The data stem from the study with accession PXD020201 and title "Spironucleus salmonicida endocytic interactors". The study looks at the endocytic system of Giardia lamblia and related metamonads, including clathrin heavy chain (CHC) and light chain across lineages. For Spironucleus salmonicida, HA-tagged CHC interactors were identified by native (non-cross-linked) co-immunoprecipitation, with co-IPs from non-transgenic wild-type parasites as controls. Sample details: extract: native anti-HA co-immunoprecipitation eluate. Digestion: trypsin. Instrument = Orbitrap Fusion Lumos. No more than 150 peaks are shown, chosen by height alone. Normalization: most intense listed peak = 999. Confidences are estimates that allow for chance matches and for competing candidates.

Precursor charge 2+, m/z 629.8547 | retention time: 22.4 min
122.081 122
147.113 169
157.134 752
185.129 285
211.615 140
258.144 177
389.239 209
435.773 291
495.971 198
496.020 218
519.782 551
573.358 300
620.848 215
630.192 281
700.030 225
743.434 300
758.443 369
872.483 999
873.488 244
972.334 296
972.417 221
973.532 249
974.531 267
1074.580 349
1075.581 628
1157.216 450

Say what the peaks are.
y1 at 147.113, a2 at 157.134, b2 at 185.129, y2-H2O at 258.144, y3 at 389.239, y5 at 573.358, precursor-H2O++ at 620.848, y7 at 758.443, y8 at 872.483, y8 isotope at 873.488, y9 at 973.532, y9 isotope at 974.531, y10 at 1074.580

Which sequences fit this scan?
ALTTNNAALLEK
Estimated confidence: 0.99

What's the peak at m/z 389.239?
m/z 389.239 is labelled y3, which refers to the last 3 residues (LEK), charge 1+.

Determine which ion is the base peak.
The signal at m/z 872.483 corresponds to y8, namely the last 8 residues (NNAALLEK), charge 1+.

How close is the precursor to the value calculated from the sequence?
Since the calculated m/z is 629.8537, the error works out to +1.6 ppm.